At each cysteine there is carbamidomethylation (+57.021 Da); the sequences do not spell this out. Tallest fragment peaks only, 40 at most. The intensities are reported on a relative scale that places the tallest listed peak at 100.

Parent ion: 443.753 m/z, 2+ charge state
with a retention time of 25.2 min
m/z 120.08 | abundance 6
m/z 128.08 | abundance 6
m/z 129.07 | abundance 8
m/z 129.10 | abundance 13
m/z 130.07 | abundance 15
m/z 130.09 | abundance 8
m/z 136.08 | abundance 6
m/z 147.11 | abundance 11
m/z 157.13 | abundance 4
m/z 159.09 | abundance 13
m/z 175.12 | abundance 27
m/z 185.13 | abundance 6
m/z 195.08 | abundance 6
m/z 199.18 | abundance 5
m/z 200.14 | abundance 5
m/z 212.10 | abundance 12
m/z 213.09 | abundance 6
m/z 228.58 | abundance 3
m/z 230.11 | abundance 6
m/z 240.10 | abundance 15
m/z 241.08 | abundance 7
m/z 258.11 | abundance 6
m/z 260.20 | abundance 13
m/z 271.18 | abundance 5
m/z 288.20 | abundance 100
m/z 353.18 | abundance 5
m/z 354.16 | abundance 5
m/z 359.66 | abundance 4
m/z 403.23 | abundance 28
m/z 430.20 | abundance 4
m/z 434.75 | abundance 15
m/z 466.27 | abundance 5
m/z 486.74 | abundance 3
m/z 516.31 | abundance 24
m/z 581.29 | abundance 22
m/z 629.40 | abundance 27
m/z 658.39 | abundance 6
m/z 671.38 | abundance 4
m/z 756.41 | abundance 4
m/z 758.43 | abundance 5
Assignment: QELLDIR (confidence 0.98)
PTMs: none | Formula: C38H67N11O13 | Calculated mass: 885.4920 Da | Intensity explained: 64% | Cleavages seen: 6 of 6 | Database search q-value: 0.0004 | Observed mass: 885.491 Da | Order not fixed by the main ion series: none
Labelled peaks:
* 175.12 = y1
* 230.11 = a2
* 240.10 = b2-H2O
* 241.08 = b2-NH3
* 258.11 = b2
* 271.18 = y2-NH3
* 288.20 = y2
* 353.18 = b3-H2O
* 354.16 = b3-NH3
* 403.23 = y3
* 434.75 = parent-H2O^2
* 466.27 = b4-H2O
* 516.31 = y4
* 581.29 = b5-H2O
* 629.40 = y5
* 758.43 = y6

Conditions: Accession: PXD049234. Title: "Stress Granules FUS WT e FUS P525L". Derived from Homo sapiens. The study characterises the protein content of stress granules in a neural human cell model carrying wild-type FUS or the ALS-linked FUS P525L mutant. Stress granules induced by arsenite were immunoprecipitated through GFP-tagged G3BP1, with beads-only controls, in triplicate. Sample conditions: material: stress granule immunoprecipitate; genotype: FUS P525L; treatment: anti-GFP pull-down (GFP-G3BP1); stress: sodium arsenite 0.5 mM. Enzyme: trypsin. Measured on Orbitrap Exploris 480 (HCD).